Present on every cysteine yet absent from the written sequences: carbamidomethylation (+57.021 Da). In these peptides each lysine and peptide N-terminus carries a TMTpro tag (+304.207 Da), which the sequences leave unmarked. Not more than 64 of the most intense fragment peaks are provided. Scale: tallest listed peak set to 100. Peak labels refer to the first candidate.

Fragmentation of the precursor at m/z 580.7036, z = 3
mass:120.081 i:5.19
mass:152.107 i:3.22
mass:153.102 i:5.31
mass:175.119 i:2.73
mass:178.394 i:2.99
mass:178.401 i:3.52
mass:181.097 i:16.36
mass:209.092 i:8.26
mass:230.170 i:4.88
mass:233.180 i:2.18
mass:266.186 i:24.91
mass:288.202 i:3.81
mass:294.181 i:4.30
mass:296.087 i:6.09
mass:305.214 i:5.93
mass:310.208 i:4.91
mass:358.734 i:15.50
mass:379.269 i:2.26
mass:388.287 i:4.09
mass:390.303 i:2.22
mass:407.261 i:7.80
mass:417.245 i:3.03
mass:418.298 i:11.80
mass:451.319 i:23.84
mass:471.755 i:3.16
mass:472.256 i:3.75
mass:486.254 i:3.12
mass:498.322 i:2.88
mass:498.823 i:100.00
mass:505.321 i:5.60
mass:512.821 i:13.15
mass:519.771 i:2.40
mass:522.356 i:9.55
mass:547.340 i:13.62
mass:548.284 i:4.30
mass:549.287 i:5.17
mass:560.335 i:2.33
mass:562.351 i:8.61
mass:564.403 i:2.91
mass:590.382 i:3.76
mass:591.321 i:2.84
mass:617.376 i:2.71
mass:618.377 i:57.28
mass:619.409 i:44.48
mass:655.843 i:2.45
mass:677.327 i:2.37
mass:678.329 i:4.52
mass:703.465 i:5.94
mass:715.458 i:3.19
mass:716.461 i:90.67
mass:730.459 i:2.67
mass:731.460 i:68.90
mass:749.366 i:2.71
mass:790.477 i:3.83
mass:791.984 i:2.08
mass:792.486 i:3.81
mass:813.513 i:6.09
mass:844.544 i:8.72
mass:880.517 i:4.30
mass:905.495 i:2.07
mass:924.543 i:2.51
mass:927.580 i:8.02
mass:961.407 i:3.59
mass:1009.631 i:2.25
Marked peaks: 451.319: y1 +K; 522.356: y2 +A; 619.409: y3 +P; 310.208: y3(2+); 716.461: y4 +P; 358.734: y4(2+); 813.513: y5 +P; 407.261: y5(2+); 1009.631: y7 +IT[Dehydrated]; 505.321: y7(2+); 418.298: b1 +L; 547.340: b2 +E; 618.377: b3 +A; 731.460: b4 +I; 844.544: b5 +I; 927.580: b6 +T[Dehydrated]; 390.303: a1; 590.382: a3; 703.465: a4; 153.102: internal T[Dehydrated]P-CO; 181.097: internal T[Dehydrated]P; 294.181: internal IT[Dehydrated]P; 305.214: whole tag
Peptide candidates:
1. LEAIIT[Dehydrated]PPPAK	90%
Modified residues: dehydration on T6; Elemental formula: C70[13C]14H140N14[15N]4O20; Matched intensity: 61%; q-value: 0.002; From protein: Core histone macro-H2A.1 (MACROH2A1, O75367); Organism: Homo sapiens

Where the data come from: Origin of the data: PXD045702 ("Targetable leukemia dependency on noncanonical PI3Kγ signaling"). This sample is of Homo sapiens origin. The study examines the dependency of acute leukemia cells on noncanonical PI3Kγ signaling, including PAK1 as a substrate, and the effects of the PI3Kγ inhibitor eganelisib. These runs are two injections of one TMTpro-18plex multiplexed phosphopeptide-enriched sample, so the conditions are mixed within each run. Sample conditions: extract: phosphopeptide enrichment (Fe-NTA). Proteins were proteolysed with trypsin. For these measurements the instrument was Orbitrap Fusion Lumos and fragmentation was done by HCD.